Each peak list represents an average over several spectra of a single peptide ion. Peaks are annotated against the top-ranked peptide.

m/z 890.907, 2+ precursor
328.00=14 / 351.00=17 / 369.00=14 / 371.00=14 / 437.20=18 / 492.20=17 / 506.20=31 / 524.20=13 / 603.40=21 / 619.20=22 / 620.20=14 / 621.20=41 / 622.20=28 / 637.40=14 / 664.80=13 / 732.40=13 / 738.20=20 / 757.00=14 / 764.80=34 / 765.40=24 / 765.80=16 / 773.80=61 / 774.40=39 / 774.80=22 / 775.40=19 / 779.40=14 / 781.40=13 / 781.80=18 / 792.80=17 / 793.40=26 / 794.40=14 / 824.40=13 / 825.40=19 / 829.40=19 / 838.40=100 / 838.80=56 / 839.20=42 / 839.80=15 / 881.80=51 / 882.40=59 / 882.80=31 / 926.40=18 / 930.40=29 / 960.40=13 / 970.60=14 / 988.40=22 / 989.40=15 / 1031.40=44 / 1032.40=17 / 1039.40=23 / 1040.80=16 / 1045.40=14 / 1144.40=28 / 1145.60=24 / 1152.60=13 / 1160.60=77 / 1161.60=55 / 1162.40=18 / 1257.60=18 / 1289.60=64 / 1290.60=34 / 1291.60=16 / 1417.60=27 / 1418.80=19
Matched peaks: 492.20 [y4] | 621.20 [y5] | 793.40 [y7] | 930.40 [y8] | 1031.40 [y9] | 1144.40 [y10] | 1257.60 [y11] | 524.20 [b4] | 637.40 [b5] | 988.40 [b8] | 1045.40 [b9] | 1160.60 [b10] | 1289.60 [b11] | 1417.60 [b12] | 773.80 [b13++] | 506.20 [b4-H2O] | 619.20 [b5-H2O] | 732.40 [b6-H2O] | 970.60 [b8-H2O] | 838.40 [b14++ or y14-H2O++] | 881.80 [parent-H2O++] | 794.40 [y7 iso1] | 989.40 [b8 iso1] | 1032.40 [y9 iso1] | 1145.60 [y10 iso1] | 1161.60 [b10 iso1] | 1290.60 [b11 iso1]
Ranked matches:
1. SLC(cam)YIITHGDEKEES (0.99)
PTMs: carbamidomethylation on C3 | Theoretical neutral mass: 1779.7985 Da | Bond coverage: 10 of 14 | Order not fixed by the main ion series: S1-Y4, E14-S15

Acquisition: This one is from Danio rerio. Note that fragmentation was by CID. Fragment masses are of low resolution, good to about 0.5 m/z.